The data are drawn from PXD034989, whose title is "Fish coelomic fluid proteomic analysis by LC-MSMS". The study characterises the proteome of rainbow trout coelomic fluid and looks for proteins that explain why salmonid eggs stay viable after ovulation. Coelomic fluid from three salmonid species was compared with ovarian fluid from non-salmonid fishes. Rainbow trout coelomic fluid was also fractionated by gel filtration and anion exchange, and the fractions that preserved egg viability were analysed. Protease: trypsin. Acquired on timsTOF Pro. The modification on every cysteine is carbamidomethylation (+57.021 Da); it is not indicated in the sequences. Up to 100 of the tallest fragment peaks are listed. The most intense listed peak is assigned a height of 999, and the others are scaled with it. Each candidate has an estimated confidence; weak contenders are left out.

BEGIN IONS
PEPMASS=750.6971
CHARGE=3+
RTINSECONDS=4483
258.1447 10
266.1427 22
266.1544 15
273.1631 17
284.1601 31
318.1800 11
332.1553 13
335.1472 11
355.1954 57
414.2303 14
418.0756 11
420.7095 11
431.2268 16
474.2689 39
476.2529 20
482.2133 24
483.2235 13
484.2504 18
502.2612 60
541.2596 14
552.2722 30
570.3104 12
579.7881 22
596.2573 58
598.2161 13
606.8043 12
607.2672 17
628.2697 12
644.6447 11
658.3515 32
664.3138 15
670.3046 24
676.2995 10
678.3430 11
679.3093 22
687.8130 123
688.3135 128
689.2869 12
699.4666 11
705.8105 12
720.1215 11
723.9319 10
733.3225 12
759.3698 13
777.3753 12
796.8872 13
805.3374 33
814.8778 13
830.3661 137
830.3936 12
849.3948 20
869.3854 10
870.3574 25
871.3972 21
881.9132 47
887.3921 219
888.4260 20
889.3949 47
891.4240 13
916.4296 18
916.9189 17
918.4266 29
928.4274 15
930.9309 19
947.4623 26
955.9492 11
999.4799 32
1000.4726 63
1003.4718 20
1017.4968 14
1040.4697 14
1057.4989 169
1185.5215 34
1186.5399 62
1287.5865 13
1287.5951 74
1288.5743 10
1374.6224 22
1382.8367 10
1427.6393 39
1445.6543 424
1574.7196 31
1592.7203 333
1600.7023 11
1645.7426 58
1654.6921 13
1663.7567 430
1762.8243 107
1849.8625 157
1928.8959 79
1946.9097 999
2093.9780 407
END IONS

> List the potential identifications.
GVFPSVAFASTEGLGPHNFCR (0.99)

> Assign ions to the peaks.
{"258.14": "internal SVA", "284.16": "internal PSV", "318.18": "internal VAF", "335.15": "y(2)", "355.20": "internal PSVA", "431.23": "internal VFPS", "482.21": "y(3)", "502.26": "internal PSVAF", "596.26": "y(4)", "658.35": "b(7)", "687.81": "y(12)^2", "688.31": "y(12)^2 isotope", "733.32": "y(5)", "830.37": "y(6)", "870.36": "y(7)-NH3", "881.91": "y(16)^2", "887.39": "y(7)", "916.43": "y(17)-H2O^2", "916.92": "y(17)-NH3^2", "1000.47": "y(8)", "1040.47": "y(9)-NH3", "1057.50": "y(9)", "1186.54": "y(10)", "1287.59": "y(11)", "1374.62": "y(12)", "1427.64": "y(13)-H2O", "1445.65": "y(13)", "1574.72": "y(14)-H2O", "1592.72": "y(14)", "1645.74": "y(15)-H2O", "1663.76": "y(15)", "1762.82": "y(16)", "1849.86": "y(17)", "1928.90": "y(18)-H2O", "1946.91": "y(18)", "2093.98": "y(19)"}

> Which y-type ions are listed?
y2, y3, y4, y5, y6, y7, y8, y9, y10, y11, y12, y13, y14, y15, y16, y17, y18 and y19.

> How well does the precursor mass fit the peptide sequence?
By calculation the m/z is 750.6969, which means an error of +0.3 ppm.